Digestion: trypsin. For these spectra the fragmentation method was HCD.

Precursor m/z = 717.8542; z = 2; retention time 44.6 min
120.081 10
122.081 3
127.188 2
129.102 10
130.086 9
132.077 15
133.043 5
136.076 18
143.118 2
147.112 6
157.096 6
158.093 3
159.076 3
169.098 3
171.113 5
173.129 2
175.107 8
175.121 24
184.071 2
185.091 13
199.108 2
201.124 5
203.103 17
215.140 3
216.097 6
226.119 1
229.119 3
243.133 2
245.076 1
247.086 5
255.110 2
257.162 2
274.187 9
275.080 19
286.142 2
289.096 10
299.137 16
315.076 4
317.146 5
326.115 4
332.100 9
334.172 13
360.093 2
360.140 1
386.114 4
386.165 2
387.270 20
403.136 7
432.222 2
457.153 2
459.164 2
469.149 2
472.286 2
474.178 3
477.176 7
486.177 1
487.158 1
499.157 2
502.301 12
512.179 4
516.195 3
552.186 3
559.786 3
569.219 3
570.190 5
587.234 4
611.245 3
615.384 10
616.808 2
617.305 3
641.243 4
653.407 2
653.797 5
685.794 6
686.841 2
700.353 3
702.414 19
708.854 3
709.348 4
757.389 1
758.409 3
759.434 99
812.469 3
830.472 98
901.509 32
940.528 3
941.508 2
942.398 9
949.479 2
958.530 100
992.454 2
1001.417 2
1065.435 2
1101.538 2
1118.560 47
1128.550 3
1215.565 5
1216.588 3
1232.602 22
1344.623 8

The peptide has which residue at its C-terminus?
It is arginine (R).

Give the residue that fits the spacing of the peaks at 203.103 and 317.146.
Gap of 114.043 observed, consistent with residue mass 114.043 for asparagine (N).

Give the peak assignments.
m/z 175.121: y1 +R
m/z 274.187: y2 +V
m/z 387.270: y3 +I
m/z 502.301: y4 +D
m/z 615.384: y5 +I
m/z 702.414: y6 +S
m/z 759.434: y7 +G
m/z 830.472: y8 +A
m/z 901.509: y9 +A
m/z 958.530: y10 +G
m/z 1118.560: y11 +C(cam)
m/z 559.786: y11++
m/z 1232.602: y12 +N
m/z 616.808: y12++
m/z 203.103: b2 +TT
m/z 317.146: b3 +N
m/z 477.176: b4 +C(cam)
m/z 158.093: y1-NH3
m/z 257.162: y2-NH3
m/z 812.469: y8-H2O
m/z 940.528: y10-H2O
m/z 941.508: y10-NH3
m/z 1101.538: y11-NH3
m/z 1215.565: y12-NH3
m/z 185.091: b2-H2O
m/z 299.137: b3-H2O
m/z 459.164: b4-H2O
m/z 175.107: a2
m/z 708.854: parent-H2O++
m/z 709.348: parent-NH3++
m/z 173.129: int. SI-CO
m/z 201.124: int. SI
m/z 216.097: int. TN
m/z 229.119: int. ID
m/z 247.086: int. NC(cam)-CO
m/z 275.080: int. NC(cam)
m/z 289.096: int. C(cam)GA
m/z 332.100: int. NC(cam)G
m/z 403.136: int. NC(cam)GA
m/z 133.043: imm C(cam)

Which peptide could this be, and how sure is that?
TTNC(cam)GAAGSIDIVR - 99%

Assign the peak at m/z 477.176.
Peak m/z 477.176 -> b4: the first 4 residues (TTNC), charge 1+.

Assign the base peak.
Peak at m/z 958.530, assigned y10: the last 10 residues (GAAGSIDIVR), charge 1+.

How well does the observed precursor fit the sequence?
Against the calculated m/z of 717.8539, the error is +0.4 ppm.

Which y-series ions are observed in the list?
y1, y2, y3, y4, y5, y6, y7, y8, y9, y10, y11 and y12.